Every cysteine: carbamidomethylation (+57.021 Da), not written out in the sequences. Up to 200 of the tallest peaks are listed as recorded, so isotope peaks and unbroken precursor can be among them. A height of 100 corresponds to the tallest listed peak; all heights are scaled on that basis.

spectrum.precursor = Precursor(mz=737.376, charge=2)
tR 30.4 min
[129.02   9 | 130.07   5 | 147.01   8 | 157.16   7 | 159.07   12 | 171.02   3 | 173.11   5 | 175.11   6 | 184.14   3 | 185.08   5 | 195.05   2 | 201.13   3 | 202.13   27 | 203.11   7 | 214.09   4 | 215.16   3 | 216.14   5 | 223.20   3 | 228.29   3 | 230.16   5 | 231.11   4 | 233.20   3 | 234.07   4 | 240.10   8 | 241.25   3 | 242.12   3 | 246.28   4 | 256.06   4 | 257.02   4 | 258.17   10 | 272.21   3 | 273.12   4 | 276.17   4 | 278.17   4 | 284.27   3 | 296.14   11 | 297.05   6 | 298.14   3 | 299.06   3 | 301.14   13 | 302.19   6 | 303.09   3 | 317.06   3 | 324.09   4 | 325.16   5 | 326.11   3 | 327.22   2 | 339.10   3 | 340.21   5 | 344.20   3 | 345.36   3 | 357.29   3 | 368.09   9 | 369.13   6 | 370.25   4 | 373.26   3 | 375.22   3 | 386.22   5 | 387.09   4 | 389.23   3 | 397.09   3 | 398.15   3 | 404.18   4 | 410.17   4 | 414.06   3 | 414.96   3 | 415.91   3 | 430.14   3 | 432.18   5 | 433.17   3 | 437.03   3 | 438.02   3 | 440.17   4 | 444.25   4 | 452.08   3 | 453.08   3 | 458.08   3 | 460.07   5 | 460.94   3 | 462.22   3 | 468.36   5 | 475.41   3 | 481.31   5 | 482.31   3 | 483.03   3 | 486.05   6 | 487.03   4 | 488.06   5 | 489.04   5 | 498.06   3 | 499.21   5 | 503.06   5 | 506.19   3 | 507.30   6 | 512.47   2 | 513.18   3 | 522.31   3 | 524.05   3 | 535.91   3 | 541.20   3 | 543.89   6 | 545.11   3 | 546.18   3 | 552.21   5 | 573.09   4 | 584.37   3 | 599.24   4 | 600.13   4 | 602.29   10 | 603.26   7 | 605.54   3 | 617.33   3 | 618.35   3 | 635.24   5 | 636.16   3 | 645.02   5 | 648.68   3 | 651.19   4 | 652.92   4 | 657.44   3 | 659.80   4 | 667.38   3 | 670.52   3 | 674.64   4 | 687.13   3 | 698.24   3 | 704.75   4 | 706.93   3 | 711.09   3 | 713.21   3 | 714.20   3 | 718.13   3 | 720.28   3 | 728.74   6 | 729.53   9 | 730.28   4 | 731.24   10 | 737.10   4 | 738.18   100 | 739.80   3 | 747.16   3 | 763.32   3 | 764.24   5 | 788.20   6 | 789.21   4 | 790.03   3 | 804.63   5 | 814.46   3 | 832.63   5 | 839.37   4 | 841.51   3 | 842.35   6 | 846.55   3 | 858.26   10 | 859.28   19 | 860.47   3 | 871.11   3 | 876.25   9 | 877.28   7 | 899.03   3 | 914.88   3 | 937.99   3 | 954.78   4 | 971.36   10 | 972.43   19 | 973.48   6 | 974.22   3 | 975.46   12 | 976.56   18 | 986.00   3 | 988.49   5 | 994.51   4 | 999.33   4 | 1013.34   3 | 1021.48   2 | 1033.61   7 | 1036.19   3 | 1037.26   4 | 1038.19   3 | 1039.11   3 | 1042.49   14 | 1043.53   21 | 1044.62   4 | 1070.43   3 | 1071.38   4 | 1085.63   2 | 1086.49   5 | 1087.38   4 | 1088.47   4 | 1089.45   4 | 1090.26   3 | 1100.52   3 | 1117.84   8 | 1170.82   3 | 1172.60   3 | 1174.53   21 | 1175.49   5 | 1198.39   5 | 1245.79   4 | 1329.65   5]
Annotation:
b2: 202.13
y9: 1042.49
b3: 301.14
y8: 971.36
y7: 858.26
y5: 602.29
y1: 175.11
a4: 404.18
y6: 730.28
b6-NH3: 599.24
a3: 273.12
Rank 1: SNVMALQQGIQER
Probability: 0.90
Modifications: none
Chemical formula: C60H104N20O21S
Calculated monoisotopic mass: 1472.7406 Da
Intensity explained: 10%
Bond coverage: 8 of 12
Organism: Homo sapiens
Order not fixed by the main ion series: S1-N2, G9-E12

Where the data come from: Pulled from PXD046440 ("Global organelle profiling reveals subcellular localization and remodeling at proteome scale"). Species in the dataset: Homo sapiens and Human coronavirus OC43. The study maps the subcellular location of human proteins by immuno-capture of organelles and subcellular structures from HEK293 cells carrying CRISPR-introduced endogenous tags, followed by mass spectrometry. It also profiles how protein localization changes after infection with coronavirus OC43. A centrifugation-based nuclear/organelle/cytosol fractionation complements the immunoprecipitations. Recorded for this sample: strain: HEK293; material: cells. Digestion enzyme: trypsin. Acquisition details: instrument Orbitrap Fusion Lumos, fragmentation HCD. Fragment m/z values are accurate only to about 0.5.